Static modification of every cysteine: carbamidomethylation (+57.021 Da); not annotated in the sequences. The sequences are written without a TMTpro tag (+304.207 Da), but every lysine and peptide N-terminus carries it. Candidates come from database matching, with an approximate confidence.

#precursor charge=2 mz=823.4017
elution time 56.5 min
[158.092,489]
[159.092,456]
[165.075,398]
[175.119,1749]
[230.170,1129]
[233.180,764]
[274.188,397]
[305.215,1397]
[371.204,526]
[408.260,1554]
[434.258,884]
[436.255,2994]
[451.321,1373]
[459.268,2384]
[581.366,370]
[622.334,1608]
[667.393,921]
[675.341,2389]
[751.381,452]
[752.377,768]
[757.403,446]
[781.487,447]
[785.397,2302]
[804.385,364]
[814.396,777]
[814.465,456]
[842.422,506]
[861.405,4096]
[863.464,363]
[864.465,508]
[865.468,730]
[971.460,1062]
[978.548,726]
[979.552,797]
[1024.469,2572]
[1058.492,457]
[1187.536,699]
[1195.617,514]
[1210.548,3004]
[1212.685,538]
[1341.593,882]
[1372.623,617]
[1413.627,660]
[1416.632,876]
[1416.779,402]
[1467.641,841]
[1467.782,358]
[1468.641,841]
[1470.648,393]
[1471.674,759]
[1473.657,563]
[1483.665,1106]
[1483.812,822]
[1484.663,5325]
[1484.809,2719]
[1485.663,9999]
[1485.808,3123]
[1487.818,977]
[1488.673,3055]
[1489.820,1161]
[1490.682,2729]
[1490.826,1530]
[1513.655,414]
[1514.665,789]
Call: MW[Oxidation]FGESEANVR
Posterior probability: 99%
Other contenders: n/a
PTMs: oxidation on W2; Elemental formula: C66[13C]7H109N17[15N]2O22S; Matched intensity: 34%; Protein match: Transitional endoplasmic reticulum ATPase (Vcp, Q01853); Residues: 550-560; Peptide ends: one end was not made by the enzyme
What each peak is:
[158.092,489] "y(1)-NH3"
[159.092,456] "imm(W)"
[165.075,398] "unassigned"
[175.119,1749] "y(1)"
[230.170,1129] "unassigned"
[233.180,764] "unassigned"
[274.188,397] "y(2)"
[305.215,1397] "tag ion"
[371.204,526] "y(3)-NH3"
[408.260,1554] "a(1)"
[434.258,884] "unassigned"
[436.255,2994] "b(1)"
[451.321,1373] "unassigned"
[459.268,2384] "y(4)"
[581.366,370] "unassigned"
[622.334,1608] "unassigned"
[667.393,921] "unassigned"
[675.341,2389] "y(6)"
[751.381,452] "unassigned"
[752.377,768] "unassigned"
[757.403,446] "a(3)"
[781.487,447] "unassigned"
[785.397,2302] "b(3)"
[804.385,364] "y(7)"
[814.396,777] "parent-H2O++"
[814.465,456] "unassigned"
[842.422,506] "b(4)"
[861.405,4096] "y(8)"
[863.464,363] "unassigned"
[864.465,508] "unassigned"
[865.468,730] "unassigned"
[971.460,1062] "b(5)"
[978.548,726] "unassigned"
[979.552,797] "unassigned"
[1024.469,2572] "unassigned"
[1058.492,457] "b(6)"
[1187.536,699] "b(7)"
[1195.617,514] "unassigned"
[1210.548,3004] "y(10)"
[1212.685,538] "unassigned"
[1341.593,882] "unassigned"
[1372.623,617] "b(9)"
[1413.627,660] "unassigned"
[1416.632,876] "unassigned"
[1416.779,402] "unassigned"
[1467.641,841] "unassigned"
[1467.782,358] "unassigned"
[1468.641,841] "unassigned"
[1470.648,393] "unassigned"
[1471.674,759] "b(10)"
[1473.657,563] "unassigned"
[1483.665,1106] "unassigned"
[1483.812,822] "unassigned"
[1484.663,5325] "unassigned"
[1484.809,2719] "unassigned"
[1485.663,9999] "unassigned"
[1485.808,3123] "unassigned"
[1487.818,977] "unassigned"
[1488.673,3055] "unassigned"
[1489.820,1161] "unassigned"
[1490.682,2729] "unassigned"
[1490.826,1530] "unassigned"
[1513.655,414] "unassigned"
[1514.665,789] "unassigned"

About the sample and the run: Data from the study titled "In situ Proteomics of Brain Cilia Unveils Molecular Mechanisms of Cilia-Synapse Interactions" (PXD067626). Origin (species): Mus musculus. Sample details: extract: streptavidin-enriched biotinylated proteins; fraction: fraction 5. Protein cleavage by trypsin. The fragmentation method was HCD.